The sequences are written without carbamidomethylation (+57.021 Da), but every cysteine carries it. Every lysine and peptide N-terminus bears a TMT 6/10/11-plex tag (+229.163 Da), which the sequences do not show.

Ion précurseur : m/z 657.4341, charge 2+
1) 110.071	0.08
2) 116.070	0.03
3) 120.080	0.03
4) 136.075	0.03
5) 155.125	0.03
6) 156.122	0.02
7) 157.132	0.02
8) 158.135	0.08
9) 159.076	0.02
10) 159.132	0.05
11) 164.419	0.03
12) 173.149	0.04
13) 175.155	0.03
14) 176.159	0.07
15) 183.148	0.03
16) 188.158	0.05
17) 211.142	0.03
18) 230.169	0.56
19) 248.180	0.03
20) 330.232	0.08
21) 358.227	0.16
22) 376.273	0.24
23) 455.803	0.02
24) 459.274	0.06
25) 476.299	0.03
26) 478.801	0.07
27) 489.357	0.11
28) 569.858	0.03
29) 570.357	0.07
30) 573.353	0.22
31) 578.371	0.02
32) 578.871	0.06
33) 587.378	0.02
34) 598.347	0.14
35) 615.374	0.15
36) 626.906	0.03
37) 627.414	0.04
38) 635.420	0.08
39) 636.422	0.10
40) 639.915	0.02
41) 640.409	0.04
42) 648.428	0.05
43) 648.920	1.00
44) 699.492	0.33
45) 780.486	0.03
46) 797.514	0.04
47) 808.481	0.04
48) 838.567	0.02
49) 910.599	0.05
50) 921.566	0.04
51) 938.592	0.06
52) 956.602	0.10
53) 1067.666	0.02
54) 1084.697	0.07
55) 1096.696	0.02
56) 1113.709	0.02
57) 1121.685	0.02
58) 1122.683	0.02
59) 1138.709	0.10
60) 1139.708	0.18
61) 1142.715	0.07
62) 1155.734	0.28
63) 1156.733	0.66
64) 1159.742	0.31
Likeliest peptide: QTRPILK
Conf.: fairly high
Mods: only the fixed ones
Precursor mass error: -4.6 ppm
Explained intensity: 47%
Bond coverage: 5 of 6
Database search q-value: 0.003
From protein: Keratin, type I cytoskeletal 16 (KRT16, P08779)
Protein's organism: Homo sapiens
Precursor neutral mass: 1312.854 Da
Order not shown by the fragments: P4-I5
Fragment matches:
376.273: y1
489.357: y2
699.492: y4
358.227: b1
459.274: b2
615.374: b3
938.592: b6
838.567: y5-17
598.347: b3-17
808.481: b5-17
921.566: b6-17
330.232: a1
587.378: a3
910.599: a6
648.428: parent-18^2+
648.920: parent-17^2+
230.169: intact tag

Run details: Sample from Mus musculus. The proteins were cleaved with trypsin. Which instrument and fragmentation? Q Exactive Plus and HCD.